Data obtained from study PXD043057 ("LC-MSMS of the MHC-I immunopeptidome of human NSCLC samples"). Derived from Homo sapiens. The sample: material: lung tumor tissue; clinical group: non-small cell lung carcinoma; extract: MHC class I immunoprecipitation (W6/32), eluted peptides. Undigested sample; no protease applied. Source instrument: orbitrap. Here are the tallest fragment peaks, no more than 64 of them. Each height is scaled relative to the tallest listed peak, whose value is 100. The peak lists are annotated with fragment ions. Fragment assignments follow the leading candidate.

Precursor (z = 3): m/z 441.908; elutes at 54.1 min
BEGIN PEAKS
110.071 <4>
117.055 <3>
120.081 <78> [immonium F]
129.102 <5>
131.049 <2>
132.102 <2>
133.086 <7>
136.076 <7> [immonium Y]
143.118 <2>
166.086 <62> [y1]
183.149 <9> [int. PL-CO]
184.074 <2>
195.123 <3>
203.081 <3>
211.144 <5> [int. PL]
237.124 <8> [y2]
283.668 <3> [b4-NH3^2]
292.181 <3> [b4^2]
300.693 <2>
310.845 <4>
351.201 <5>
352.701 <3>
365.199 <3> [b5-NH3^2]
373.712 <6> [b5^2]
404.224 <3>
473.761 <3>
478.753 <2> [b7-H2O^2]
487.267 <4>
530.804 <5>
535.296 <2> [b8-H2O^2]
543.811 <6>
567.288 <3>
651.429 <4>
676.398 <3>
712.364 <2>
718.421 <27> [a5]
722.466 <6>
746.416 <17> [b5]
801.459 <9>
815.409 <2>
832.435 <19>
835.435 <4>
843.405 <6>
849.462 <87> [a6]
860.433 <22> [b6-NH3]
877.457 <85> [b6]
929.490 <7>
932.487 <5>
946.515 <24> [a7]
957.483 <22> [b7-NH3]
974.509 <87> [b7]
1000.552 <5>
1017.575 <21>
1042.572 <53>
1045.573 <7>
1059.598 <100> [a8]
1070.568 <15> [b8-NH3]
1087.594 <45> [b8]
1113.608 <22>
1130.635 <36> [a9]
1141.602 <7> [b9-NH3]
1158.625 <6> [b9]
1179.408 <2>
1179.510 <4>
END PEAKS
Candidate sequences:
#1 RRRNYMPLAF, near certain
Elemental formula: C59H94N20O13S; Bond coverage: 6 of 9; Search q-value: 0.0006; Protein's organism: Homo sapiens; Observed mass: 1322.702 Da; Order not fixed by the main ion series: R1-N4